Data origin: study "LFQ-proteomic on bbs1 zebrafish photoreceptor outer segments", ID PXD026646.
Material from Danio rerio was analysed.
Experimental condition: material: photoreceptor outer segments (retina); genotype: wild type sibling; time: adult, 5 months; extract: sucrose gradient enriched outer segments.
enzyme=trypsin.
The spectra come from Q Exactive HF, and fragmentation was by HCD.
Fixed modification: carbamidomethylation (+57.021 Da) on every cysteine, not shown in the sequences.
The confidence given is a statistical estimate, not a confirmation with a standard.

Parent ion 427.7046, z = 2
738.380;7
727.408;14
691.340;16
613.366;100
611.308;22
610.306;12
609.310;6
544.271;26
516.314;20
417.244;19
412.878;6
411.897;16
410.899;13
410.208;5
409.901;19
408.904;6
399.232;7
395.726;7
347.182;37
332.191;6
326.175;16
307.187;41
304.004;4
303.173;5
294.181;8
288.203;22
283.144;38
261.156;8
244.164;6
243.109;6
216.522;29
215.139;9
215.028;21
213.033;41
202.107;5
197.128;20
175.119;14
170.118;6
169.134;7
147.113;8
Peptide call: YFDPAGGK
Conf.: confident, 99%
PTMs: none
Theoretical neutral mass: 853.3970 Da
Precursor error: -2.8 ppm
Explained intensity: 15%
Protein: Elongation factor 2b (eef2b, Q6P3J5)
Position in protein: 265-272
Assignments:
738.380;7 none
727.408;14 none
691.340;16 y7
613.366;100 none
611.308;22 none
610.306;12 none
609.310;6 none
544.271;26 y6
516.314;20 none
417.244;19 none
412.878;6 none
411.897;16 none
410.899;13 none
410.208;5 none
409.901;19 none
408.904;6 none
399.232;7 none
395.726;7 none
347.182;37 none
332.191;6 y4
326.175;16 none
307.187;41 none
304.004;4 none
303.173;5 none
294.181;8 none
288.203;22 none
283.144;38 a2
261.156;8 y3
244.164;6 none
243.109;6 none
216.522;29 none
215.139;9 none
215.028;21 none
213.033;41 none
202.107;5 none
197.128;20 none
175.119;14 none
170.118;6 none
169.134;7 none
147.113;8 y1